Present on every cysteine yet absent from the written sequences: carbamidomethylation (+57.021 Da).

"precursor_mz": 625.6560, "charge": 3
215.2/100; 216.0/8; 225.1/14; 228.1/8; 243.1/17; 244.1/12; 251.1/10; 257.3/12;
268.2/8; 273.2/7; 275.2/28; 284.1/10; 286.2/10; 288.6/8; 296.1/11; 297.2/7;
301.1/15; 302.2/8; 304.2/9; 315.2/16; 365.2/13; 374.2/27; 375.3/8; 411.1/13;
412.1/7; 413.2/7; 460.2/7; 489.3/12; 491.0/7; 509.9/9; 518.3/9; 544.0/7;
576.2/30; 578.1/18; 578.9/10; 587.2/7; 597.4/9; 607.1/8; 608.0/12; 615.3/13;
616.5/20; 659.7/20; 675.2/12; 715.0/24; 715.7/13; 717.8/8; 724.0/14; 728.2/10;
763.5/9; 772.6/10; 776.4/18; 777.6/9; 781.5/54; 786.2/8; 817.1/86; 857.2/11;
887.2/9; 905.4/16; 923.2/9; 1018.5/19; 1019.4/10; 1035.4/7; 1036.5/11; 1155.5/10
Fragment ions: 275.2 y2 +KK; 374.2 y3 +V; 489.3 y4 +D; 576.2 y5 +S; 288.6 y5++; 675.2 y6 +V; 776.4 y7 +T; 905.4 y8 +E; 1018.5 y9 +L; 509.9 y9++; 1155.5 y10 +H; 578.1 y10++; 659.7 y11++ +Y; 724.0 y12++ +Q; 781.5 y13++ +D; 817.1 y14++ +A; 243.1 b2 +EL; 857.2 b7; 225.1 b2-H2O; 296.1 b3-H2O; 411.1 b4-H2O; 215.2 a2 or b4++; 375.3 y3 iso1; 1019.4 y9 iso1
Shortlist:
1. ELADQYHLETVSDVKK: 0.99
PTMs: none
Molecular formula: C82H131N21O29
Error: +2.1 ppm
Intensity explained: 58%
From protein: Choline-binding protein (opuBC, Q45462)
Protein positions: 146-161

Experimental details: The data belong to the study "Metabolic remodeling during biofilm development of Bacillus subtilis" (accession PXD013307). Organism of origin: Bacillus subtilis subsp. subtilis NCIB 3610 = ATCC 6051 = DSM 10. Conditions of this sample: strain: NCIB 3610; material: pellicle biofilm cells; time: 28 h. The digesting enzyme was trypsin. Which fragmentation method? HCD. Fragment tolerance: 0.5 m/z.